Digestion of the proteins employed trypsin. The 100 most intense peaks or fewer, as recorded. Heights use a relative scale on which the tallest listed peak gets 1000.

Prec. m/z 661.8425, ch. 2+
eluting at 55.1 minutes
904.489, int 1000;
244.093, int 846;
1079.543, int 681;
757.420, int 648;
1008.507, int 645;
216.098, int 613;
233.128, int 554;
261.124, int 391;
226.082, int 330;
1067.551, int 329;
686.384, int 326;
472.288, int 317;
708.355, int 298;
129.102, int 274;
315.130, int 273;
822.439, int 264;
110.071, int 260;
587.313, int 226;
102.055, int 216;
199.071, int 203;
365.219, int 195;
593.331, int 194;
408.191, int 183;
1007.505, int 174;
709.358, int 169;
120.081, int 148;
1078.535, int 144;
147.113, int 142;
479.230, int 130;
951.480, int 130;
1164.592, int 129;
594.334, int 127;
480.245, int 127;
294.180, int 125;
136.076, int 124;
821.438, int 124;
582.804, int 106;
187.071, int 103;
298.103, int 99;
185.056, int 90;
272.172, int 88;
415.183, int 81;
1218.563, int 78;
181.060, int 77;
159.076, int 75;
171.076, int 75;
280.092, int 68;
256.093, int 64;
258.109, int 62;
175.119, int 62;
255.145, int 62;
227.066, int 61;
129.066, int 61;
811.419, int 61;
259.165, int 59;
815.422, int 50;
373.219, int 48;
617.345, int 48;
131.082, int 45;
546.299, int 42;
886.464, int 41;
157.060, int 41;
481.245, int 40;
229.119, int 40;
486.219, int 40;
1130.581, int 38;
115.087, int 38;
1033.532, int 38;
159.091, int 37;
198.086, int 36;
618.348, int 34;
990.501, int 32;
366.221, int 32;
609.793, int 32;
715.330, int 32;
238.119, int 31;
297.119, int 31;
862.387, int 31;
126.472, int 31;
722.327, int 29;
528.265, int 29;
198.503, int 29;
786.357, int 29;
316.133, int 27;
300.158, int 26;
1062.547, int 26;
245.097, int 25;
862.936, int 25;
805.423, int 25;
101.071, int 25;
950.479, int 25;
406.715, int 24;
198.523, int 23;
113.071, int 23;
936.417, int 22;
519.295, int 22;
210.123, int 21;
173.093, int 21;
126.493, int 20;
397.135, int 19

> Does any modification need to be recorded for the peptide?
Nope.

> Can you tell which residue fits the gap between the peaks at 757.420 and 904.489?
The gap is 147.069, which matches phenylalanine (F), residue mass 147.068.

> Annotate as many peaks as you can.
  175.12 y1
  272.17 y2
  373.22 y3
  472.29 y4
  587.31 y5
  686.38 y6
  757.42 y7
  904.49 y8
  1067.55 y9
  582.80 y10++
  159.08 b2
  255.15 y2-NH3
  238.12 b3-H2O
  131.08 a2
  408.19 int. PYF
  479.23 int. PYFA
  481.25 int. YFAV
  120.08 imm(F)
  136.08 imm(Y)

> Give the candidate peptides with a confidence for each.
GTPYFAVDVTPR
Reliability: secure
Probably co-isolated: NEAGEIDLDAFK, charge 2, m/z 661.32; its peaks: y1 147.11, b2 244.09, y2 294.18, b3 315.13, y3 365.22, y4 480.25, y5 593.33, y6 708.36, y7 821.44, y8 950.48, y9 1007.51, y10 1078.54